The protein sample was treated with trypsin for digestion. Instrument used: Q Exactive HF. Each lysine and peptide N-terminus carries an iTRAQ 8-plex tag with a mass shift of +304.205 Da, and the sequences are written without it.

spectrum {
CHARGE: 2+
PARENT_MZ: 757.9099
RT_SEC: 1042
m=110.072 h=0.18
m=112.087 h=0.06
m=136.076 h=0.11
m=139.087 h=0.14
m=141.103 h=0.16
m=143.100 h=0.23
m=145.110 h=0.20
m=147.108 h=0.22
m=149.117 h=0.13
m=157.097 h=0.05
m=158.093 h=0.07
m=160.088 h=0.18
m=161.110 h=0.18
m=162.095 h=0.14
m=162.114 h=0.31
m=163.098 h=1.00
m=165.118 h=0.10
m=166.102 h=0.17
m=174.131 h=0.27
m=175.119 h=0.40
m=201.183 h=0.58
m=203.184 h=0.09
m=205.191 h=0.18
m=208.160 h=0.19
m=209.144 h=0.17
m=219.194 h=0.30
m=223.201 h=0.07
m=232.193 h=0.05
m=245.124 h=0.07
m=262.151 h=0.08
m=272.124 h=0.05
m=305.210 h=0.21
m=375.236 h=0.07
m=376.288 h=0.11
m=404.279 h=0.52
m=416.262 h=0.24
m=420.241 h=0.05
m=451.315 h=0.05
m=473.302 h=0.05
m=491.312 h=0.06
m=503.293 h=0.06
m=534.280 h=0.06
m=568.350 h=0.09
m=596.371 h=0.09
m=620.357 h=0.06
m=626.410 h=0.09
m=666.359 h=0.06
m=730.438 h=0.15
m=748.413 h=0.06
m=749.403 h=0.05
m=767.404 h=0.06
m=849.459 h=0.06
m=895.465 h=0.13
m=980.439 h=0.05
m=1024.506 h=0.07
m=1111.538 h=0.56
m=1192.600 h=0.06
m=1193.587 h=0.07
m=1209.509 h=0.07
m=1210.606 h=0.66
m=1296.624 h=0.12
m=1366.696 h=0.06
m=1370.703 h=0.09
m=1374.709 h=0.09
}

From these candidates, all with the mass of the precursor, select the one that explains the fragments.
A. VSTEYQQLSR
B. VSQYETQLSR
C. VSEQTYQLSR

Choice C, VSEQTYQLSR.

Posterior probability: 99%
Labelled peaks: 175.119 y(1) | 262.151 y(2) | 375.236 y(3) | 503.293 y(4) | 666.359 y(5) | 767.404 y(6) | 895.465 y(7) | 1024.506 y(8) | 1111.538 y(9) | 404.279 b(1) | 491.312 b(2) | 620.357 b(3) | 748.413 b(4) | 849.459 b(5) | 158.093 y(1)-NH3 | 245.124 y(2)-NH3 | 473.302 b(2)-H2O | 376.288 a(1) | 749.403 p-NH3++ | 112.087 imm R-NH3 | 136.076 imm Y | 305.210 whole tag